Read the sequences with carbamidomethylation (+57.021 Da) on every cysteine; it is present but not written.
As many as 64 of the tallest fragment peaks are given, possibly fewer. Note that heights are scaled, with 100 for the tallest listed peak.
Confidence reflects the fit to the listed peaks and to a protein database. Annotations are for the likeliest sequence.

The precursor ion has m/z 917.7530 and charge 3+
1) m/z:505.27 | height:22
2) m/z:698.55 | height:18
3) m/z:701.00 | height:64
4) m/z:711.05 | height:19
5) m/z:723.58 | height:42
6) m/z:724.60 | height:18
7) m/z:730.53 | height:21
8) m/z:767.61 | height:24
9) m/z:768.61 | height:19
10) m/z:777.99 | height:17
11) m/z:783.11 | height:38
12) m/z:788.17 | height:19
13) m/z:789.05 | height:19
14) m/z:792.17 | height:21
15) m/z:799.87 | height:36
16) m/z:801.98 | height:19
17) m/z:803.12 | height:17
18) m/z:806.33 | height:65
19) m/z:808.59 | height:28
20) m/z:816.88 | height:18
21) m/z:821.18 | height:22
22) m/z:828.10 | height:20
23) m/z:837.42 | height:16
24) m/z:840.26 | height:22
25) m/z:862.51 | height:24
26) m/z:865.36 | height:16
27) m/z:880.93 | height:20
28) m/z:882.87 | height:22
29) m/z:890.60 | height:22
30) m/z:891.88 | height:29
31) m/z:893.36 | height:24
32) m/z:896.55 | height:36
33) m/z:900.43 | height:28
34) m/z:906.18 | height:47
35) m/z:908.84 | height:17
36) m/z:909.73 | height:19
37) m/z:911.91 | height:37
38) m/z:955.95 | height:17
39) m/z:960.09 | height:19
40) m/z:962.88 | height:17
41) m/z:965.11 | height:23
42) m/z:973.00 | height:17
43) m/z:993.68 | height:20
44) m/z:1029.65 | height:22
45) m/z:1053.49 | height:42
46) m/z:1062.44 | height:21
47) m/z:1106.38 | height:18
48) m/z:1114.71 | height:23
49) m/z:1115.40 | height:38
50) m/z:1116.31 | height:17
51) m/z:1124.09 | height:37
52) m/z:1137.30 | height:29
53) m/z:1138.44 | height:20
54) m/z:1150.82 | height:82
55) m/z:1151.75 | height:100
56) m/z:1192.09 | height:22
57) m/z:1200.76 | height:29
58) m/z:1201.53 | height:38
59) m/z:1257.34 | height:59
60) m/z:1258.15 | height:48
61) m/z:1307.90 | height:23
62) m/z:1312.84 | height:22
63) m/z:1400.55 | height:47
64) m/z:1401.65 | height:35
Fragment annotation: 505.27 y4 | 806.33 y7 +PGF | 893.36 y8 +S | 711.05 y12++ | 1029.65 y17++ | 1150.82 y20++ +GAD | 1200.76 y21++ +V | 1257.34 y22++ +I | 1307.90 y23++ +T | 808.59 b14++ | 701.00 b19+++ | 1124.09 b20++ +F | 1062.44 y9-NH3 | 862.51 b9-H2O | 828.10 b15-H2O++ | 911.91 parent-H2O+++
Hits:
* HTIVGADSVQCYHFGWSPGFPTCK (0.99)
Modified residues: only the fixed ones | Intensity explained: 31% | Backbone bonds with an ion: 11 of 23 | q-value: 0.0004 | Source protein: Complement factor H (CFH, F7E3H8) | Residues: 609-632 | Species: Equus caballus | Measured neutral mass: 2750.237 Da | Residues whose order the peaks leave open: G5-D7, S8-Y12, H13-F14, G15-W16, P18-G19, P21-K24

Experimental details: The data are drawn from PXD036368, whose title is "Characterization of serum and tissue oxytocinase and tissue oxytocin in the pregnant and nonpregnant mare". Source organism: Equus caballus. Digestion: trypsin. Instrument = Orbitrap Fusion. Low-resolution MS/MS; allow 0.5 m/z on fragment masses.